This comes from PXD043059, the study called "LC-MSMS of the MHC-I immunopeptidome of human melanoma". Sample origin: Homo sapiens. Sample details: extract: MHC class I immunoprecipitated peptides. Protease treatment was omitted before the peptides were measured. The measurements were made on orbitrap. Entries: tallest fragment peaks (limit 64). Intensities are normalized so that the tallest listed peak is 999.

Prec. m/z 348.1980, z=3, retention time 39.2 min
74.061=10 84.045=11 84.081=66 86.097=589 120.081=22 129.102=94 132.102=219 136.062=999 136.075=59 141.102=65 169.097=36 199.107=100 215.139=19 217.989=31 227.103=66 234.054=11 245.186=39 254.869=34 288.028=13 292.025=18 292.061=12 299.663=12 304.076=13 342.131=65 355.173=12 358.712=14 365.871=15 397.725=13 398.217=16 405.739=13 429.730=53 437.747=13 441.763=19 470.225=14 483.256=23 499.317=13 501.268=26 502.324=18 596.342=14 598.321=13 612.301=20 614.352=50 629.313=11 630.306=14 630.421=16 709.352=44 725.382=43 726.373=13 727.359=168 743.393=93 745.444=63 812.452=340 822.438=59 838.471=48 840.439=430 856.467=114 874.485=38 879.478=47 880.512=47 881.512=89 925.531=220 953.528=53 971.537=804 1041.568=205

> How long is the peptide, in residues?
The peptide has 9 residues.

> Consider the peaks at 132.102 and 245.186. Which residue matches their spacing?
The spacing comes out at 113.084. That corresponds to leucine or isoleucine (L/I), residue mass 113.084.

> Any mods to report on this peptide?
Modifications to report: none.

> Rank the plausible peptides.
APEDKKEIL
ID confidence: confident
Next best: none found

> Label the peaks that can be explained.
971.537 [y8], 86.097 [L/I immonium], 132.102 [y1], 727.359 [int. PEDKKE], 84.081 [K-NH3 immonium], 342.131 [int. PED], 141.102 [a2], 745.444 [y6], 953.528 [y8-H2O], 245.186 [y2], 874.485 [y7], 169.097 [b2], 501.268 [int. EDKK], 502.324 [y4], 630.421 [y5], 470.225 [int. PEDK], 437.747 [y7++], 598.321 [int. PEDKK], 84.045 [E-H2O immonium]

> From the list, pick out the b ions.
b2.